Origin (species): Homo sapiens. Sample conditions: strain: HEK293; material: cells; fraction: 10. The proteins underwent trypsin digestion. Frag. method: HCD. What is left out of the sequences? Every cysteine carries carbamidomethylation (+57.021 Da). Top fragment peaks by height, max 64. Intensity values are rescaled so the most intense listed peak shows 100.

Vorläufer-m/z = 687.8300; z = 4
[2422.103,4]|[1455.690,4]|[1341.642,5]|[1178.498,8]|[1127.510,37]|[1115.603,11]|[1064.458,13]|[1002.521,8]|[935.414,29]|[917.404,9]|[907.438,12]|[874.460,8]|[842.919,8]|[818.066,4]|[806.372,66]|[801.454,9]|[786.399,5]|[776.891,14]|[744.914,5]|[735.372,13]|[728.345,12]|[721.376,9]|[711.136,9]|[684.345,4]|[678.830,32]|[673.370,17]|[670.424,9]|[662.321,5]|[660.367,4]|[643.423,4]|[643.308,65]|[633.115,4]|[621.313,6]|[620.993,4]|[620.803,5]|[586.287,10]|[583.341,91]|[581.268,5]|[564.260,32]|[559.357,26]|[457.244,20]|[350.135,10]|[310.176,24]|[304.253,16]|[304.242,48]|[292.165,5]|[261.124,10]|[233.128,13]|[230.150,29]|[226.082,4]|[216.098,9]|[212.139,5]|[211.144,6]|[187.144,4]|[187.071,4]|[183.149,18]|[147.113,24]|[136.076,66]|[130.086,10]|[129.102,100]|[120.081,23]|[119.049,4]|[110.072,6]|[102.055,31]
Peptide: TKPIWTRNTEDITQEEYGEFYK - 0.90
Modifications: none; Calculated monoisotopic mass: 2747.3079 Da; Error: -6.2 ppm; Matched intensity: 49%; From protein: Putative heat shock protein HSP 90-beta 2 (HSP90AB2P, Q58FF8); Taxon: Homo sapiens; Order not fixed by the main ion series: T1-K2, I4-Q14
Fragment annotation:
102.055: immonium E
120.081: immonium F
129.102: y1-H2O
130.086: y1-NH3
136.076: immonium Y
147.113: y1
212.139: b2-H2O
230.150: b2
292.165: y2-H2O
310.176: y2
350.135: int EYG
457.244: y3
586.287: y4
643.308: y5
806.372: y6
917.404: y7-H2O
935.414: y7
1064.458: y8
2422.103: y19